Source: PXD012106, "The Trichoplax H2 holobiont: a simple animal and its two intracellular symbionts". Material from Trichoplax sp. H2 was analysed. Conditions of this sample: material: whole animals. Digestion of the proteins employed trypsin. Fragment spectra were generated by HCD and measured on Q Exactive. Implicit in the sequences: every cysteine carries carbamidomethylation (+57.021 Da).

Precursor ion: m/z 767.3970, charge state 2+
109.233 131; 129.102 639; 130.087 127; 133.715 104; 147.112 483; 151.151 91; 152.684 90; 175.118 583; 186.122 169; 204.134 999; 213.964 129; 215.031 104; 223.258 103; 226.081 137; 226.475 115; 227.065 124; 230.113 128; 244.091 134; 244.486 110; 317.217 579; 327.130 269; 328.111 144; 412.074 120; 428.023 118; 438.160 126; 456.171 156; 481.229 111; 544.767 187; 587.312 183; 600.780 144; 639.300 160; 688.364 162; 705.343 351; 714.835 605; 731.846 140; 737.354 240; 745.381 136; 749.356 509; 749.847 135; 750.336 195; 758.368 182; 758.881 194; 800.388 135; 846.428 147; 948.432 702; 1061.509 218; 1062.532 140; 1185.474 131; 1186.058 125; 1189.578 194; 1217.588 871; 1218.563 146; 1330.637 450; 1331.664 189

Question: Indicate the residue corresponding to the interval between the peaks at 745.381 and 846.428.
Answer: gap=101.047; residue=threonine (T); residue mass=101.048

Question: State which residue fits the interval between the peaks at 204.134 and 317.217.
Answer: That is a gap of 113.083, so it matches leucine or isoleucine (L/I) (residue mass 113.084).

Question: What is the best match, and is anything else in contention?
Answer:
1) TRDTLTGTNQELGK (0.99)

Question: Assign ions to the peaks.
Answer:
129.10	y_1-H2O
130.09	y_1-NH3
147.11	y_1
186.12	y_2-H2O
204.13	y_2
317.22	y_3
544.77	b_10^2
587.31	b_5
600.78	b_11-NH3^2
688.36	b_6
745.38	b_7
758.88	precursor-NH3^2
846.43	b_8

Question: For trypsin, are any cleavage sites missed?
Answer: 1 missed: after R2.